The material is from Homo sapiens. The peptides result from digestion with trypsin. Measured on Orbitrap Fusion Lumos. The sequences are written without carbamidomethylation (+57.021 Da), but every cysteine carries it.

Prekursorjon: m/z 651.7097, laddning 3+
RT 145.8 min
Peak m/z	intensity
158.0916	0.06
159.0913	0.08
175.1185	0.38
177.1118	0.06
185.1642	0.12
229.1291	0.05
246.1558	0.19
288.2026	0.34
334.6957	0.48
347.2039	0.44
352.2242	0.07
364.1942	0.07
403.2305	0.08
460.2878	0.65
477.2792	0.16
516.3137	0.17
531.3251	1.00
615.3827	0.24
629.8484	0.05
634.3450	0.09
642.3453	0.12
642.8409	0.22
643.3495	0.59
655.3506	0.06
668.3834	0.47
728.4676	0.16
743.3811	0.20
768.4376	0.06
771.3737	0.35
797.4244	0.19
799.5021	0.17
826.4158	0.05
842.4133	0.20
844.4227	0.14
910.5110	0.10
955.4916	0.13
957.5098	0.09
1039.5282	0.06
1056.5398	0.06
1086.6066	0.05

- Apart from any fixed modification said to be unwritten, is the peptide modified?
  None.

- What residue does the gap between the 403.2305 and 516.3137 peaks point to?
  Gap of 113.0832 observed, consistent with residue mass 113.0841 for leucine or isoleucine (L/I).

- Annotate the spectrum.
  158.0916 y1-NH3; 159.0913 immonium W; 175.1185 y1; 185.1642 a2; 288.2026 y2; 403.2305 y3; 516.3137 y4; 615.3827 y5; 655.3506 b5; 728.4676 y6; 768.4376 b6; 799.5021 y7; 1086.6066 y10

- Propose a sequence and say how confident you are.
  1. LVWQQLVDTAALVIDLR (confidence 0.99)

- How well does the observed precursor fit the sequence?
  Using the theoretical m/z of 651.7104, one obtains an error of -1.1 ppm.

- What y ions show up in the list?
  y1, y2, y3, y4, y5, y6, y7 and y10.